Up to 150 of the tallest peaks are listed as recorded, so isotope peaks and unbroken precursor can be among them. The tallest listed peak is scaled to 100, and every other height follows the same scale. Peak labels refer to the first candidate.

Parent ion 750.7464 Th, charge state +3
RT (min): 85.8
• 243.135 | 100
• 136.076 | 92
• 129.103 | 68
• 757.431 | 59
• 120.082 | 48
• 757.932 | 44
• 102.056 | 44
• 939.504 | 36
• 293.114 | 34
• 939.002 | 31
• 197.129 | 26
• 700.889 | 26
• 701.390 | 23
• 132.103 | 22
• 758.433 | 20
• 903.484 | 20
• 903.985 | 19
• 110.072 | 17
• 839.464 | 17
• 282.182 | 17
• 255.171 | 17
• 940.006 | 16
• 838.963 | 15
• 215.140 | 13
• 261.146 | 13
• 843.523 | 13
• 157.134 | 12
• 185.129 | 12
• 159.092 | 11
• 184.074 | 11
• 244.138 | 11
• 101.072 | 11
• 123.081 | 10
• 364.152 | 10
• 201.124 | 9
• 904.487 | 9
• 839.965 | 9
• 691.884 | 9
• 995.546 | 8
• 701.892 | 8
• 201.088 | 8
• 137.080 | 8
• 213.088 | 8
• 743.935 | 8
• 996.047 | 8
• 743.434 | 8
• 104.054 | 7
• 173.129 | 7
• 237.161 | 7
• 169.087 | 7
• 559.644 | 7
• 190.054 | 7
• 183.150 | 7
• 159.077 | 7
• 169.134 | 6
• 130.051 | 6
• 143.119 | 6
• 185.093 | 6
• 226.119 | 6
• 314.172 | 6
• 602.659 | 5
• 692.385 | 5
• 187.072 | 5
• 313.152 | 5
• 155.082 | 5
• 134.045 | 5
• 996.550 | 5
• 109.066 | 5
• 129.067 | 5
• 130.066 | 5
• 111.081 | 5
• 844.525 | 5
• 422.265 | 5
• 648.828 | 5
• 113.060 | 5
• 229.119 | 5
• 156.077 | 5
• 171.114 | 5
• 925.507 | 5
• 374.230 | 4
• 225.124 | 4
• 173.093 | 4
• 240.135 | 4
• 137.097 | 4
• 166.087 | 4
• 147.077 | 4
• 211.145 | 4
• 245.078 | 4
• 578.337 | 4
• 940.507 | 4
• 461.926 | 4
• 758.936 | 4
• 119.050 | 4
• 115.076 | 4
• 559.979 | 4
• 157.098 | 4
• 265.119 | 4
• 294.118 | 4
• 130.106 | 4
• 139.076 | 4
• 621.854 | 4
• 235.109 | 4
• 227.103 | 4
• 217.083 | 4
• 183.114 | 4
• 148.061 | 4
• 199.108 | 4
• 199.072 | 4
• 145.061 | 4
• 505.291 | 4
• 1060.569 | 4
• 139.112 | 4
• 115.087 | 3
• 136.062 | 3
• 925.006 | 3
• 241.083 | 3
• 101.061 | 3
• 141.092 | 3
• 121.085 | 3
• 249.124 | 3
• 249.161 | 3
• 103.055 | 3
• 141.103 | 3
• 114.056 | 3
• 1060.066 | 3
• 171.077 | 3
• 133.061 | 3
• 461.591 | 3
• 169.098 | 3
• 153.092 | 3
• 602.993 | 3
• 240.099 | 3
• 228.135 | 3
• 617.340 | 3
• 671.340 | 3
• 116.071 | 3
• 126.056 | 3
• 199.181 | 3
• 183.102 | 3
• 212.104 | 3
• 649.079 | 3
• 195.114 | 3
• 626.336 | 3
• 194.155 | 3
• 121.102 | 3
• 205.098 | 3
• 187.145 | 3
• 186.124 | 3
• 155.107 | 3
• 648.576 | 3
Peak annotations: y1 +L (132.103), y2 +E (261.146), y3 +L (374.230), b2 +KG (186.124), b8 (843.523), b8²⁺ (422.265), b12²⁺ (578.337), b13²⁺ +S (621.854), b15²⁺ +TG (700.889), b16²⁺ +I (757.431), b17²⁺ +Y (838.963), b18²⁺ +E (903.484), b19²⁺ +A (939.002), b20²⁺ +L (995.546), b21²⁺ +E (1060.066), y2-H2O (243.135), b2-NH3 (169.098), b3-NH3 (282.182), b3-H2O²⁺ (141.103), b15-H2O²⁺ (691.884), internal GA-CO (101.072), internal GA (129.067), internal GL-CO (143.119), internal SG (145.061), internal PS-CO (157.098), internal AL-CO (157.134), internal AS (159.077), internal VP-CO (169.134), internal GL (171.114), internal EA-CO (173.093), internal PS (185.093), internal AL (185.129), internal VP (197.129), internal EA (201.088), internal YE-CO (265.119), internal YE (293.114), internal PSGA (313.152), internal EAL (314.172), internal YEA (364.152), imm. E (102.056), imm. F (120.082), imm. Y (136.076), imm. F isotope (121.085), imm. Y isotope (137.080), y2-H2O isotope (244.138), internal YE isotope (294.118), b15-H2O²⁺ isotope (692.385), b15²⁺ isotope (701.390), b15²⁺ 2nd isotope (701.892), b16²⁺ isotope (757.932), b16²⁺ 2nd isotope (758.433), b16²⁺ 3rd isotope (758.936), b17²⁺ isotope (839.464), b17²⁺ 2nd isotope (839.965), b8 isotope (844.525), b18²⁺ isotope (903.985), b18²⁺ 2nd isotope (904.487), b19²⁺ isotope (939.504), b19²⁺ 2nd isotope (940.006), b19²⁺ 3rd isotope (940.507), b20²⁺ isotope (996.047), b20²⁺ 2nd isotope (996.550), b21²⁺ isotope (1060.569)
Proposed peptides:
- KGLFRAAVPSGASTGIYEALEL (strong, 90%)
Precursor mass error: +5.2 ppm
Bonds covered: 11 of 21
Measured neutral mass: 2249.217 Da
Stretches of unproven order: K1-G2, L3-V8, P9-A12, T14-G15

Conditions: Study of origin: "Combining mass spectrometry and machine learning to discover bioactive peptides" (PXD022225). Organism(s): Mus musculus. Peptidome map of seven metabolically active mouse tissues (liver, muscle, ileum, brain, pancreas, epididymal and subcutaneous fat) from four diabetes-research mouse groups: leptin receptor-deficient db/db versus db/+ on C57BL/KS, and C57BL/6J on low-fat versus high-fat diet, with 12 animals per group. The data were used to train a machine learning model that ranks candidate bioactive peptides, some of which were then tested for function. Recorded for this sample: material: brain; strain: C57BL/KS; genotype: Lepr db/+; health: lean control; time: age 15 weeks. Proteolytic digestion was not part of the sample preparation. For these spectra the fragmentation method was HCD.